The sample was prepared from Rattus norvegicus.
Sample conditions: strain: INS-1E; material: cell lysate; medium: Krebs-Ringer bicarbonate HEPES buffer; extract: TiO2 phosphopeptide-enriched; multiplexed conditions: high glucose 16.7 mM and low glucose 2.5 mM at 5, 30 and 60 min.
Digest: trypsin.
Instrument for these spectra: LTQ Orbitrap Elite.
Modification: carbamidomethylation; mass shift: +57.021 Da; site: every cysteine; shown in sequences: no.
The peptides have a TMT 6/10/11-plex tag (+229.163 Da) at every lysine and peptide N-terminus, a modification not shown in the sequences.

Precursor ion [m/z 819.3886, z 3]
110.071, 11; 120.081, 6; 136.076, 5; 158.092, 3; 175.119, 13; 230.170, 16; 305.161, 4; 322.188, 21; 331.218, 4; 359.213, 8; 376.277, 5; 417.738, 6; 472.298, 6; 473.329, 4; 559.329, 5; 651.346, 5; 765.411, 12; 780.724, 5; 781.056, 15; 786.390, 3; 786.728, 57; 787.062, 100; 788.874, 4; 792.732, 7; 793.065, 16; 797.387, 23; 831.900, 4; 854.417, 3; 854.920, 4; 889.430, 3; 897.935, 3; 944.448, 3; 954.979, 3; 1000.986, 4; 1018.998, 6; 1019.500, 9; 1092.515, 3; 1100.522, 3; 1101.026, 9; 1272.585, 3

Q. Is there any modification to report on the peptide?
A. Yes - phosphorylation on S5.

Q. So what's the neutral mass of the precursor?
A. Subtract 1.00728 from the m/z and multiply the result by 3: 2455.144 Da.

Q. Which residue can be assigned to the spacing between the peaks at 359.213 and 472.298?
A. The gap equals 113.085 and corresponds to leucine or isoleucine (L/I), which has a residue mass of 113.084.

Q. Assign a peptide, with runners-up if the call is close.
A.
1. ELSHS[+79.9663]PPRDNSFESLEFR | almost certain, 98%

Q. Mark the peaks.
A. 787.062 precursor-98(3+) isotope, 786.728 precursor-98(3+), 797.387 y13(2+), 322.188 y2, 230.170 tag ion, 175.119 y1, 765.411 b5-98, 110.071 imm(H), 1019.500 b16-98(2+) isotope, 359.213 b1, 1018.998 b16-98(2+), 472.298 b2, 120.081 imm(F), 559.329 b3, 651.346 y5, 331.218 a1, 305.161 y2-17, 788.874 y13-17(2+), 831.900 y14-98(2+), 854.920 b13-98(2+) isotope, 158.092 y1-17, 897.935 b14-98(2+), 854.417 b13-98(2+)

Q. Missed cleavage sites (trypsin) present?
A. 1, on the C-terminal side of R8.